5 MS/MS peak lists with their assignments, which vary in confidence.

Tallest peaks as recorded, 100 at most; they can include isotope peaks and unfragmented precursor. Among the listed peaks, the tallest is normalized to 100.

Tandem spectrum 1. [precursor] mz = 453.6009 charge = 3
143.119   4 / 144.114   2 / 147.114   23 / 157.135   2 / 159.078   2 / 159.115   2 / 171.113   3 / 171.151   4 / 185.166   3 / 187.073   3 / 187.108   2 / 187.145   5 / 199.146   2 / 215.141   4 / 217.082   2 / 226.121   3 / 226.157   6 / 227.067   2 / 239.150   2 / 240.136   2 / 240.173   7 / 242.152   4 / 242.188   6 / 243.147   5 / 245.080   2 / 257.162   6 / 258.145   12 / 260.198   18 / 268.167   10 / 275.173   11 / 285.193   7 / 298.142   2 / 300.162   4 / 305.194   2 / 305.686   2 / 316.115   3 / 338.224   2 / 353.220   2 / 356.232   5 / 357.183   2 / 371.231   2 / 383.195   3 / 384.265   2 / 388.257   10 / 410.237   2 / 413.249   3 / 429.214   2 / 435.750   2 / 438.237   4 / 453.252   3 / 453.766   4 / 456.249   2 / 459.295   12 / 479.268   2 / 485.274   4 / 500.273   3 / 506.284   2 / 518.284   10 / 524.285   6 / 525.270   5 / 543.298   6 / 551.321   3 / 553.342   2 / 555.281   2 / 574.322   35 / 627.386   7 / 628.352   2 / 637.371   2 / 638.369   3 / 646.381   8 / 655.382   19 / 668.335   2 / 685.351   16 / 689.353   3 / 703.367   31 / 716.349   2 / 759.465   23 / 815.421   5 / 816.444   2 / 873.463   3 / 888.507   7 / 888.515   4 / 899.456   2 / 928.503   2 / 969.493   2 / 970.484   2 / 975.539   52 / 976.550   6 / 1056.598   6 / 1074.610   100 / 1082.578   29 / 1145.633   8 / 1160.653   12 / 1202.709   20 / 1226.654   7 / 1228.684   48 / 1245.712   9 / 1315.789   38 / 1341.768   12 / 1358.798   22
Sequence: LK(+43.01)VSELKEELK, probability 0.90
Ions assigned:
147.11 y1
159.12 int VS-CO
187.11 int VS
217.08 int SE
240.14 int KE-H2O
242.19 y2-H2O
258.15 int KE
260.20 y2
268.17 b2-NH3
285.19 b2
371.23 y3-H2O
384.27 b3
435.75 y7-H2O²⁺
479.27 y8-H2O²⁺
500.27 y4-H2O
518.28 y4
646.38 y5
759.47 y6
888.51 y7
975.54 y8
976.55 y8 13C
1056.60 y9-H2O
1074.61 y9
1082.58 b9-NH3
1228.68 y10-NH3
1245.71 y10
1358.80 parent

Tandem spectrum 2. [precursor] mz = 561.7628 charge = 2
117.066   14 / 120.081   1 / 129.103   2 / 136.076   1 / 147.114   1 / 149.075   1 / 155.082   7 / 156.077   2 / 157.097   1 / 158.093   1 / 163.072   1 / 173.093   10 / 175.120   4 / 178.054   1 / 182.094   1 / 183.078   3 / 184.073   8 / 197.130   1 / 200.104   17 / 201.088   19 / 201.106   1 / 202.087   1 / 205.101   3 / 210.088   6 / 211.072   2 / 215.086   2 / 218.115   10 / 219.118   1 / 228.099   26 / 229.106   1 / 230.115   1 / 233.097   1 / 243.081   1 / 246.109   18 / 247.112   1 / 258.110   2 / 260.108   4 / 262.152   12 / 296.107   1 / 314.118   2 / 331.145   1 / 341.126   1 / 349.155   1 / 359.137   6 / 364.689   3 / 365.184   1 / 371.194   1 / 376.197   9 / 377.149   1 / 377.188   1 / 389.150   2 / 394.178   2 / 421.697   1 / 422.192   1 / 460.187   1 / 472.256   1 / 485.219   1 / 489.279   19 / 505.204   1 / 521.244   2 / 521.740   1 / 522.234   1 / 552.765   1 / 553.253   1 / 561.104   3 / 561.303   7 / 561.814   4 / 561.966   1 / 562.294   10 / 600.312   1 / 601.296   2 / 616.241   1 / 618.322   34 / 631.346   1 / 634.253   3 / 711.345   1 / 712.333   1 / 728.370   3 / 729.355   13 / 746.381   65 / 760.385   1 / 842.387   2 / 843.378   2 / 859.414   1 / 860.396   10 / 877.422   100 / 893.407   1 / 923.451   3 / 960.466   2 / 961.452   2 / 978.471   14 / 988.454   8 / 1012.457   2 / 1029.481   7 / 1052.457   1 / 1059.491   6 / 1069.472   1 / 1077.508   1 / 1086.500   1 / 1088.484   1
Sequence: (+57.02)-STMQELNSR, probability 0.85
Ions assigned:
117.07 a1
158.09 y1-NH3
175.12 y1
205.10 int TM-CO
215.09 int TM-H2O
218.12 a2
219.12 a2 13C
228.10 b2-H2O
230.12 int QE-CO
233.10 int TM
246.11 b2
247.11 b2 13C
258.11 int QE
260.11 int MQ
262.15 y2
349.16 a3
359.14 b3-H2O
364.69 y6-H2O²⁺
365.18 y6-NH3²⁺
371.19 int QEL
376.20 y3
377.15 b3
389.15 int MQE
472.26 y4-NH3
489.28 y4
505.20 b4
552.77 parent-H2O²⁺
553.25 parent-NH3²⁺
600.31 y5-H2O
601.30 y5-NH3
616.24 b5-H2O
618.32 y5
634.25 b5
728.37 y6-H2O
729.36 y6-NH3
746.38 y6
843.38 b7-H2O
859.41 y7-H2O
860.40 y7-NH3
877.42 y7
960.47 y8-H2O
961.45 y8-NH3
978.47 y8

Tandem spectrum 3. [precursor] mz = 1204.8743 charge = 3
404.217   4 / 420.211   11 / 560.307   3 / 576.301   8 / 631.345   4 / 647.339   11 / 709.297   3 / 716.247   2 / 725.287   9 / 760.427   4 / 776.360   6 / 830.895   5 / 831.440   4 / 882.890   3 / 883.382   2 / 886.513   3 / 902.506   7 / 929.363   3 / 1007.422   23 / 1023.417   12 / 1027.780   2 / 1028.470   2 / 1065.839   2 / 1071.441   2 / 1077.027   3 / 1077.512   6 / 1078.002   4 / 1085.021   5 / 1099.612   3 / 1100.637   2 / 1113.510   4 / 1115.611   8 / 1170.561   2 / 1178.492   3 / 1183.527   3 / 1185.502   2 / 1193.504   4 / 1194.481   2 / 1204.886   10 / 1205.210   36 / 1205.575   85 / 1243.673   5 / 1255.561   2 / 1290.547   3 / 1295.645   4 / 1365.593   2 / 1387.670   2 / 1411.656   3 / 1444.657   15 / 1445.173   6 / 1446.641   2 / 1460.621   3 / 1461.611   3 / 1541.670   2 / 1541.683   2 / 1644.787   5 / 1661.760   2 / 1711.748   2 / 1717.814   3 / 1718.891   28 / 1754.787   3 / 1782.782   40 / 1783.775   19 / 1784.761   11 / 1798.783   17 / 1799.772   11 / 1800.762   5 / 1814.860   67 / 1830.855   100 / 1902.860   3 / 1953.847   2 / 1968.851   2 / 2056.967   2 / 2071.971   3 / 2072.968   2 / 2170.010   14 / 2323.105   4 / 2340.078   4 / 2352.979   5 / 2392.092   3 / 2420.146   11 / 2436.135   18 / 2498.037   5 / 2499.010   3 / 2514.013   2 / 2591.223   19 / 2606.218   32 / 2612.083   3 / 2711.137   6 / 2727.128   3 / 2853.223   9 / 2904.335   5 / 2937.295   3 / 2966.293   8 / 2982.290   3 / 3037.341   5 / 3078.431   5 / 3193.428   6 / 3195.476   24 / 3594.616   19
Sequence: unidentified

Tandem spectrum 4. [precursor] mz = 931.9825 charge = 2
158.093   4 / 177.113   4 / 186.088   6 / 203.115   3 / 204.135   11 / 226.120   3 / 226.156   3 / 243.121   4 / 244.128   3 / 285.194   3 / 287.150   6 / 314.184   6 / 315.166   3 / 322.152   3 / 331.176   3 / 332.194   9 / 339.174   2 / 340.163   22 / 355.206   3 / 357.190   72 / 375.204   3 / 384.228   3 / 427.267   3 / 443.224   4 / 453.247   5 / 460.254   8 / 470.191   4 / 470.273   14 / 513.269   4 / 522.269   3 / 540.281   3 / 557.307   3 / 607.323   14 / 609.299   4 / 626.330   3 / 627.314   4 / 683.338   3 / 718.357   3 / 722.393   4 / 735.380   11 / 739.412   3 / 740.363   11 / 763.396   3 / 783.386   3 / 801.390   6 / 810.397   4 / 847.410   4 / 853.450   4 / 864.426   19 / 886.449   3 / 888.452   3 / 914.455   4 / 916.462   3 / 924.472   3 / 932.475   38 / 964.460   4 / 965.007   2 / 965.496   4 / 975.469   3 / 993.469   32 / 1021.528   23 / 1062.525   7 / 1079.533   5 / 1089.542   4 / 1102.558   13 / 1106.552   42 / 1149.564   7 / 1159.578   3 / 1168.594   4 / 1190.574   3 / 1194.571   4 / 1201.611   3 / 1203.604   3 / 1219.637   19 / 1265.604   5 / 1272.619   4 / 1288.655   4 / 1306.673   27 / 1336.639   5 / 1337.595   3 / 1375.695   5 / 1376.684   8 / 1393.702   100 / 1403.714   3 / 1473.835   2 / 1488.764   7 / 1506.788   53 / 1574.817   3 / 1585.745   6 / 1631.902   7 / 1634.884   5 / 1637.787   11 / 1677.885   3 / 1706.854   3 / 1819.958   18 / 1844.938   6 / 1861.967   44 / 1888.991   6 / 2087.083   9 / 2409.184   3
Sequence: NAK(+43.01)ISSLLEEQFQQGK, probability 0.90
Ions assigned:
158.09 a2
186.09 b2
204.14 y2
285.19 int K(+43.01)I
314.18 y3-H2O
315.17 y3-NH3
332.19 y3
340.16 b3-NH3
357.19 b3
443.22 y4-NH3
453.25 b4-NH3
460.25 y4
470.27 b4
540.28 b5-NH3
557.31 b5
607.32 y5
626.33 b6-H2O
627.31 b6-NH3
718.36 y6-NH3
735.38 y6
739.41 b7-H2O
864.43 y7
993.47 y8
1106.55 y9
1219.64 y10
1288.66 y11-H2O
1306.67 y11
1375.70 y12-H2O
1376.68 y12-NH3
1393.70 y12
1403.71 b12
1488.76 y13-H2O
1506.79 y13
1677.89 y14

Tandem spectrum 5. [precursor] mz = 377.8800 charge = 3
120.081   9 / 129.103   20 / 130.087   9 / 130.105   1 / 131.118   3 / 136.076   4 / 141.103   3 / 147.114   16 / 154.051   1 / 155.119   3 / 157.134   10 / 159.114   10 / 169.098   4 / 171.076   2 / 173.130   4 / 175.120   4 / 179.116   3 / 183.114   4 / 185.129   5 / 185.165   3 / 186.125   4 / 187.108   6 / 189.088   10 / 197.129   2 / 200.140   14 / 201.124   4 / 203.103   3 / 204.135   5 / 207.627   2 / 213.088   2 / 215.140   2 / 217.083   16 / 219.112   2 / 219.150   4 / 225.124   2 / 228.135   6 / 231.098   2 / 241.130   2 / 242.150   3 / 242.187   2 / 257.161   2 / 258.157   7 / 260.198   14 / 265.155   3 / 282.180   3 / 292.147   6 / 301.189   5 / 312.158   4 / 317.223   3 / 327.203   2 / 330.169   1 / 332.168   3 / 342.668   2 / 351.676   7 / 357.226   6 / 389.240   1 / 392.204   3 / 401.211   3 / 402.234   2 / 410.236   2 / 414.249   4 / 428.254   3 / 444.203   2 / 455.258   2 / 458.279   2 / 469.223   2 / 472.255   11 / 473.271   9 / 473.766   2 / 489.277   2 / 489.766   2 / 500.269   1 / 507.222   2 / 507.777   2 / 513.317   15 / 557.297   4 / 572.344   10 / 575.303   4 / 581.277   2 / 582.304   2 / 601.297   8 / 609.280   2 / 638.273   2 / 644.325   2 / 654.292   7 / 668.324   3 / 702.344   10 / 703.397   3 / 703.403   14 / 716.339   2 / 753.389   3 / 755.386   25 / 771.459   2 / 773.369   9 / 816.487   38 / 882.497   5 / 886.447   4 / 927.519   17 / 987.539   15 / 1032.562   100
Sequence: VSELKE(+57.02)ELK, probability 0.40; VSELKEE(+57.02)LK, probability 0.30; VSELK(+57.02)EELK, probability 0.05
The doubt is over which residue is modified.
Ions assigned under the best match:
129.10 y1-H2O
130.09 y1-NH3
130.11 y1-H2O 13C
147.11 y1
159.11 a2
169.10 b2-H2O
187.11 b2
242.19 y2-H2O
260.20 y2
312.16 int SEL-H2O
330.17 int SEL
389.24 y3
428.25 int LKE(+57.02)
473.27 y7²⁺
507.78 y8-H2O²⁺
557.30 y4-H2O
575.30 y4
703.40 y5
816.49 y6
927.52 y7-H2O
1032.56 y8

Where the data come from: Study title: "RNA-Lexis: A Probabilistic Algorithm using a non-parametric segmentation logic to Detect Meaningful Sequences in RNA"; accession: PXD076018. Origin (species): Homo sapiens. The peptides come from proteins digested with trypsin. Data were collected on Orbitrap Exploris 480. Fragment m/z values are singly charged equivalents where a charge could be assigned, and as recorded otherwise.